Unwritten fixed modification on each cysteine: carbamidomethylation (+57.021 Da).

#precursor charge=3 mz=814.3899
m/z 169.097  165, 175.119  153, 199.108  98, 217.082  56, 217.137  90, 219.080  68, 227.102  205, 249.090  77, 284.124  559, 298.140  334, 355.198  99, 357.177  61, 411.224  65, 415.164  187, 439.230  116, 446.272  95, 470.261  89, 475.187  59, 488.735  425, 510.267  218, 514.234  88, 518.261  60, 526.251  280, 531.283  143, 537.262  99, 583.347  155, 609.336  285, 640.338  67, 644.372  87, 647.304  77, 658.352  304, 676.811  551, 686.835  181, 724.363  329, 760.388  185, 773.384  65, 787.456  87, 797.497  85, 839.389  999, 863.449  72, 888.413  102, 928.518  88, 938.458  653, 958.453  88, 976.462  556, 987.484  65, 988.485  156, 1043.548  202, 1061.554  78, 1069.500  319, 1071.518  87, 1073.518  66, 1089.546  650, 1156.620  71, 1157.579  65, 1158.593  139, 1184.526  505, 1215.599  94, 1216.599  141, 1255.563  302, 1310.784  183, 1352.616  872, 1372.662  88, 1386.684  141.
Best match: PEKYEITDIPADMVDDVATYR - 99%
PTMs: none
Molecular formula: C107H165N25O38S
Calculated mass: 2440.1468 Da
Share of listed intensity explained: 72%
Bonds covered: 17 of 20
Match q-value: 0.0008
Residues the ladder does not order: P1-E2, T7-D8, T19-Y20
Annotation: 175.119 (y1) | 439.230 (y3) | 510.267 (y4) | 609.336 (y5) | 724.363 (y6) | 839.389 (y7) | 938.458 (y8) | 1069.500 (y9) | 1184.526 (y10) | 1255.563 (y11) | 1352.616 (y12) | 676.811 (y12++) | 227.102 (b2) | 355.198 (b3) | 518.261 (b4) | 647.304 (b5) | 760.388 (b6) | 976.462 (b8) | 488.735 (b8++) | 1089.546 (b9) | 1372.662 (b12) | 686.835 (b12++) | 526.251 (y9-H2O++) | 169.097 (b3-H2O++) | 958.453 (b8-H2O) | 199.108 (a2) | 1061.554 (a9) | 217.082 (internal TD) | 284.124 (internal PAD) | 415.164 (internal PADM) | 514.234 (internal PADMV)

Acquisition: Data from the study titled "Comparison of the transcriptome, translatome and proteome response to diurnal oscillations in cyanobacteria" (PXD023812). The sample was obtained from Synechocystis sp. PCC 6803 substr. GT-I. The sample: strain: PCC 6803 substrain GT-I; material: cells; medium: BG-11; setting: turbidostat photobioreactor, artificial day-night light regime, 7% CO2. The sample was digested using trypsin. Fragmentation: HCD; instrument: Q Exactive HF.